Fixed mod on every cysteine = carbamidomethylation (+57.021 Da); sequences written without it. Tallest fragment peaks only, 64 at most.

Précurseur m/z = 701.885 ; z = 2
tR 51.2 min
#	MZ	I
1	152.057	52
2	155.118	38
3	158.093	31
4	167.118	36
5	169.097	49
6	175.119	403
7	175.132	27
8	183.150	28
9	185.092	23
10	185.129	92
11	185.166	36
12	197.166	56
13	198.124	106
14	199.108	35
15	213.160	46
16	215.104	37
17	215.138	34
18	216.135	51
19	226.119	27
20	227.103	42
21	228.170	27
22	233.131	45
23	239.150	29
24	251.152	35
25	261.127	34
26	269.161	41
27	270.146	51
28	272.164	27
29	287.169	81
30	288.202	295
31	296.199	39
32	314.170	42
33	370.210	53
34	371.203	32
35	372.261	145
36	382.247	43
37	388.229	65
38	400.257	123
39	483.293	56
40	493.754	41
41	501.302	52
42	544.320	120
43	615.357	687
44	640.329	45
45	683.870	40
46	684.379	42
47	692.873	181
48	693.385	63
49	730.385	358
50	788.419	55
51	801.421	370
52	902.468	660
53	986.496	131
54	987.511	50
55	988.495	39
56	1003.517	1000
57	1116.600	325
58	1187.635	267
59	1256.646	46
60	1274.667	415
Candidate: KSALTTADAGVAAAR [confident]
Modified residues: none; Chemical formula: C58H103N19O21; Calculated mass: 1401.7576 Da; Protein: Multidrug resistance protein MdtA-like barrel-sandwich hybrid domain-containing protein (SPO0111, Q5LWQ4); Protein's organism: Ruegeria pomeroyi; Neutral mass: 1401.755 Da
Peak assignments: y(1) (175.119), y(4) (388.229), y(6) (544.320), y(7) (615.357), y(8) (730.385), y(9) (801.421), y(10) (902.468), y(11) (1003.517), y(12) (1116.600), y(13) (1187.635), y(14) (1274.667), b(2) (216.135), b(3) (287.169), b(4) (400.257), b(5) (501.302), b(8) (788.419), y(1)-NH3 (158.093), y(4)-NH3 (371.203), y(11)-NH3 (986.496), y(11)-NH3++ (493.754), y(14)-H2O (1256.646), b(2)-H2O (198.124), b(2)-NH3 (199.108), b(3)-H2O (269.161), b(3)-NH3 (270.146), b(4)-H2O (382.247), b(5)-H2O (483.293), a(4) (372.261), parent-H2O++ (692.873), int(AL) (185.129), int(LT) (215.138)

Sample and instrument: Species in the dataset: Alteromonas macleodii and Ruegeria pomeroyi DSS-3. Experimental condition: strain: DSS-3; material: cells; medium: acetate. Protease: trypsin. The instrument was Orbitrap Fusion.